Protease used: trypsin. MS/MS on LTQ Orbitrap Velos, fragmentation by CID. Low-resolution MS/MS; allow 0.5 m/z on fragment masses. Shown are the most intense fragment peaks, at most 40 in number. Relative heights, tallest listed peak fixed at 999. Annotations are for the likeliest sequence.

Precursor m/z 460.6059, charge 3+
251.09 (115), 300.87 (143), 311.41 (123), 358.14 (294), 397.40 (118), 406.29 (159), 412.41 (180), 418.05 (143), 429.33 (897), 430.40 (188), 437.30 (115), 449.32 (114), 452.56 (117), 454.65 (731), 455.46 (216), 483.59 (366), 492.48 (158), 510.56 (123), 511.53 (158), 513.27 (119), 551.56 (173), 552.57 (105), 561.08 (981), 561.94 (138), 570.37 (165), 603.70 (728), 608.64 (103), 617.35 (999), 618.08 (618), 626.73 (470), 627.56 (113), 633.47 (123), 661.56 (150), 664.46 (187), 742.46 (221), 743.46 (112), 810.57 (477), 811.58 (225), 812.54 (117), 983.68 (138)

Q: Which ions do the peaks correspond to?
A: [(617.35, "b11^2"), (561.08, "b10^2"), (454.65, "precursor-H2O^3"), (810.57, "y7"), (483.59, "b9-H2O^2"), (358.14, "b3"), (811.58, "y7 isotope"), (742.46, "b7"), (570.37, "b5"), (492.48, "b9^2"), (983.68, "b9"), (510.56, "y4"), (397.40, "y3"), (743.46, "b7 isotope"), (608.64, "b11-H2O^2")]

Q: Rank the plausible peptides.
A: RSNVLGDKLHIK - 0.99

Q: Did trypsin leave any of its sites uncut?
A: Missed cleavages: 2; C-terminal to R1 and K8.